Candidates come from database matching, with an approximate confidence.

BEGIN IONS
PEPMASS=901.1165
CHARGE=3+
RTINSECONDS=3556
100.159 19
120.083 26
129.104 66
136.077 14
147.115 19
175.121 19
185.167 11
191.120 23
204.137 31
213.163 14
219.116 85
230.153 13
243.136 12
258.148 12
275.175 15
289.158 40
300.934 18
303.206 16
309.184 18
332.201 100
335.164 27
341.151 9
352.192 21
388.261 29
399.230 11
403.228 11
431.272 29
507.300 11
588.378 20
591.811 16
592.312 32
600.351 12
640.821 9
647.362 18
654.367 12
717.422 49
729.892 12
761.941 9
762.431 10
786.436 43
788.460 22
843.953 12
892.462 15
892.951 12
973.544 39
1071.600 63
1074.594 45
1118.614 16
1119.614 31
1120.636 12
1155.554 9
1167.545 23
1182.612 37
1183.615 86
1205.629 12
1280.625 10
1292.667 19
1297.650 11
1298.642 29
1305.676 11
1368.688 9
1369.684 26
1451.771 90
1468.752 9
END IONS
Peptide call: FTKPDQSYAELESMTANAESILQK
ID confidence: confident, 99%
Modifications: none; Theoretical neutral mass: 2700.2953 Da; Error: +12.0 ppm; Share of listed intensity explained: 27%; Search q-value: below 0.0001; Residues the ladder does not order: F1-E10, A16-N17, S20-I21
Peak annotations: [(129.104, "y1-H2O"), (717.422, "y6"), (1074.594, "y10"), (973.544, "y9"), (388.261, "y3"), (120.083, "immonium F"), (1167.545, "b10"), (788.460, "y7"), (588.378, "y5"), (1292.667, "y12"), (147.115, "y1"), (275.175, "y2"), (136.077, "immonium Y"), (258.148, "y2-NH3"), (1205.629, "y11"), (1280.625, "b11"), (640.821, "b11++"), (341.151, "internal PDQ")]
Likely also present: AFIVADPGM(+15.99)VQFGFVGK (2+), giving y2 204.137, b2 219.116, y3 303.206, b3 332.201, b4 431.272, y5 507.300, y6 654.367, y11 1182.612

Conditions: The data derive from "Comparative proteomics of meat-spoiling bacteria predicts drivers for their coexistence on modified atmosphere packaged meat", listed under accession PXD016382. Conditions of this sample: material: bacterial cells; medium: meat simulation medium; time: exponential growth phase. The peptides come from proteins digested with trypsin. Mass spectrometer: Q Exactive HF-X. Fragmentation method: HCD.